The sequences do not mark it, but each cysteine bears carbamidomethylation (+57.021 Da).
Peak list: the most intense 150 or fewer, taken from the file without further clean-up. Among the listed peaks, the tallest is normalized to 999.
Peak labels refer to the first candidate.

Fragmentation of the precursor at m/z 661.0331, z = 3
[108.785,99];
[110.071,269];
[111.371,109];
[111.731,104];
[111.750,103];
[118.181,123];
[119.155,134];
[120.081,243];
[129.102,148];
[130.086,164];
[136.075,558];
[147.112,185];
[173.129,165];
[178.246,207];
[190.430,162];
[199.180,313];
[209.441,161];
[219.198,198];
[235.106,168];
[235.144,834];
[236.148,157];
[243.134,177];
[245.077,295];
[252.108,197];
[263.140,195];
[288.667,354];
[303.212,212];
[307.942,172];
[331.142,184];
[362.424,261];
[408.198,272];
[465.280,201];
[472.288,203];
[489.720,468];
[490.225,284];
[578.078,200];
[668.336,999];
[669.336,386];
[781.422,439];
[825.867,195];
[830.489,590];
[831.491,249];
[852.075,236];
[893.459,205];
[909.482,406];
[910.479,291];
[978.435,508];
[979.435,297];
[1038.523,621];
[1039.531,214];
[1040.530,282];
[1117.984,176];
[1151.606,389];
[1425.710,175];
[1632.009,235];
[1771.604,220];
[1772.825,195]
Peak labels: 147.112 is y1 +K | 303.212 is y2 +R | 668.336 is y5 +SYD | 781.422 is y6 +L | 909.482 is y7 +Q | 1038.523 is y8 +E | 1151.606 is y9 +L | 408.198 is b4 | 830.489 is b8 | 472.288 is b9^2 +L | 130.086 is y1-NH3 | 129.102 is a2 | 110.071 is immonium H | 136.075 is immonium Y | 669.336 is y5 iso1 | 831.491 is b8 iso1 | 910.479 is y7 iso1 | 1039.531 is y8 iso1
Best hit: VGHNPVLLLEQLSYDRK [0.99]
Monoisotopic mass: 1980.0793 Da | Mass error: -0.9 ppm | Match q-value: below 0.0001 | Observed mass: 1980.077 Da

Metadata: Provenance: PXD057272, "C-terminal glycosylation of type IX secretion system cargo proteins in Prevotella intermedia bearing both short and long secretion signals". Biological source: Prevotella intermedia ATCC 25611 = DSM 20706. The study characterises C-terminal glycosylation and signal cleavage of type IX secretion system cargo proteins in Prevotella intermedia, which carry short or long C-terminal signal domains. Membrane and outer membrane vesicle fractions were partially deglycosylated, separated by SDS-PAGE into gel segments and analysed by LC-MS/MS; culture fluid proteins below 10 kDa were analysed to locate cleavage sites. Digest: trypsin. The measurements were made on Orbitrap Fusion Lumos.